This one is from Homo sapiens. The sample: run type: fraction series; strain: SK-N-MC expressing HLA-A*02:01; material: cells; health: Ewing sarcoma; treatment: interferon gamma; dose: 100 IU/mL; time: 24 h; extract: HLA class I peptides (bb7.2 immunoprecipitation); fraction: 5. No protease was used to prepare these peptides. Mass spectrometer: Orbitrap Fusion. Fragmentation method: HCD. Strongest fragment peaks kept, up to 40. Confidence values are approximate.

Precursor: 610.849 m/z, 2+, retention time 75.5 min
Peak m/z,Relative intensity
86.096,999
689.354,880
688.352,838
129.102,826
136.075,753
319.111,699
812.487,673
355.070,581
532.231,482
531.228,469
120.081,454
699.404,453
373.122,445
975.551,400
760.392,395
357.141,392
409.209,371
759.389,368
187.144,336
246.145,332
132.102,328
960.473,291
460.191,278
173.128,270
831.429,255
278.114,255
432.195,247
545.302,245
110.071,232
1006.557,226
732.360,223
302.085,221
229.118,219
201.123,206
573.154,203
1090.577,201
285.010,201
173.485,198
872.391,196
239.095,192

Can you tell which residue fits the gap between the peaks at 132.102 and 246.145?
The residue mass of asparagine (N) is 114.043, which matches the gap of 114.043.

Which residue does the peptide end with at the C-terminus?
Leucine or isoleucine, L/I.

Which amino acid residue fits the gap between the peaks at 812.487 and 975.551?
With a residue mass of 163.063, tyrosine (Y) matches the gap of 163.064.

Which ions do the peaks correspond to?
132.102 y1 +L
246.145 y2 +N
409.209 y3 +Y
1006.557 y8
699.404 b6
812.487 b7 +I
975.551 b8 +Y
545.302 b9^2 +N
229.118 y2-NH3
187.144 a2
86.096 L/I immonium
136.075 Y immonium

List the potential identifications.
1. TLKDQLIYNL - confident

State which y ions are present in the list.
y1, y2, y3 and y8.

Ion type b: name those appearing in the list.
b6, b7, b8 and b9.

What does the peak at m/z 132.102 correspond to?
The peak at m/z 132.102 comes from y1, that is, the last residue (L), charge 1+.

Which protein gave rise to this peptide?
L-lactate dehydrogenase A chain (LDHA, P00338), residues 3 to 12.